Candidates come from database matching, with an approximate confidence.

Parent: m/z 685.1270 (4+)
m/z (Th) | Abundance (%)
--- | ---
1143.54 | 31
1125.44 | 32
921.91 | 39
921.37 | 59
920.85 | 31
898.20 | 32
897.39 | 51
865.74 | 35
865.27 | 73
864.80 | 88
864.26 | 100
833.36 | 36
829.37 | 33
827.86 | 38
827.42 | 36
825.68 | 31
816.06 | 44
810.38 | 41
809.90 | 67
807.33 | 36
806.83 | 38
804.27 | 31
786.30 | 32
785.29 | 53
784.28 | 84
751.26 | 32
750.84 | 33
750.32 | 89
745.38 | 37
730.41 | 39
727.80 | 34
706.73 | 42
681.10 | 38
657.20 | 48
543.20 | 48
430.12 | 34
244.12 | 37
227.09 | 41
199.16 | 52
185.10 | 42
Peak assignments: [(430.12, "b3"), (543.20, "b4"), (730.41, "y6"), (750.32, "y13++"), (784.28, "b6 or b13++"), (806.83, "y14++"), (816.06, "y21+++"), (829.37, "y7"), (864.80, "y15++ or b22+++"), (897.39, "b7 or b15++"), (921.37, "y16++"), (1125.44, "b9")]
Sequence: YEHLLQLLDLAQEKVDVANRLEK
Estimated confidence: good, 90%
PTMs: none; Calculated monoisotopic mass: 2736.4810 Da; Error: -0.8 ppm; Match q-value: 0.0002; Protein: Periplakin (PPL, O60437); Protein positions: 597-619; Measured neutral mass: 2736.479 Da; Order taken from the database: Y1-E2, L5-L7, L8-D9, A11-D16, A18-K23

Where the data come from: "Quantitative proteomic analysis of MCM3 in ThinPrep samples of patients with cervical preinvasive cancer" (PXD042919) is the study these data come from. Species: Homo sapiens. The sample: material: cervical cytology cells (ThinPrep liquid-based sample); method: Orbitrap Fusion Lumos, DDA. The protease here was trypsin. MS2 resolution: low (0.5 m/z tolerance).